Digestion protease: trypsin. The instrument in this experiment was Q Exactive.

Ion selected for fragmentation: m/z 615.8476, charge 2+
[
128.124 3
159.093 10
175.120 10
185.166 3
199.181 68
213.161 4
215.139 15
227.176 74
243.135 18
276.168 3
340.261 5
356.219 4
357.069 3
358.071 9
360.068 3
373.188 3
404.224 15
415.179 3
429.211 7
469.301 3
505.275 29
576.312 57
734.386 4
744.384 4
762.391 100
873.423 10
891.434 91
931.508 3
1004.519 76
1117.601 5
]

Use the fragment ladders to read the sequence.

The precursor appears at m/z 615.8476 with charge 2+; its neutral mass is 1229.681 Da.

With water plus a proton (19.018) as the starting point, the y ladder from the C-terminus reads:
y1 175.120: +156.102 = R
y2 276.168: +101.048 = T
y(n) 404.224: +128.056 = possibly Q, or A + G (order not shown)
y(n) 505.275: +101.051 = T
y(n) 576.312: +71.037 = A
y(n) 762.391: +186.079 = W
y(n) 891.434: +129.043 = E
y(n) 1004.519: +113.085 = L/I
y(n) 1117.601: +113.082 = L/I
The gap from the last y ion to the whole peptide (MH+) is 113.09, which corresponds to L/I

b series from the N-terminal end, starting value H+ (1.007):
b2 227.176: +226.169 = possibly L/I + L/I
b3 340.261: +113.085 = L/I
b4 469.301: +129.040 = E

The steps fix LLLEWAT<128.056>TR, where a mass stands for residues that they leave open. Read L as L or I.

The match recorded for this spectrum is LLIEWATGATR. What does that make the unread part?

128.056 Da is GA, whose residues add up to 128.059.
The peptide's calculated mass is 1229.677 Da.

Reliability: almost certain
Fragment assignments:
762.391 → y7
891.434 → y8
1004.519 → y9
227.176 → b2
199.181 → a2
576.312 → y6
505.275 → y5
243.135 → int IE
215.139 → int IE-CO
404.224 → y4
175.120 → y1
873.423 → y8-H2O
159.093 → W immonium
1117.601 → y10
340.261 → b3
356.219 → int LIE
744.384 → y7-H2O
373.188 → y7-NH3++
469.301 → b4
276.168 → y2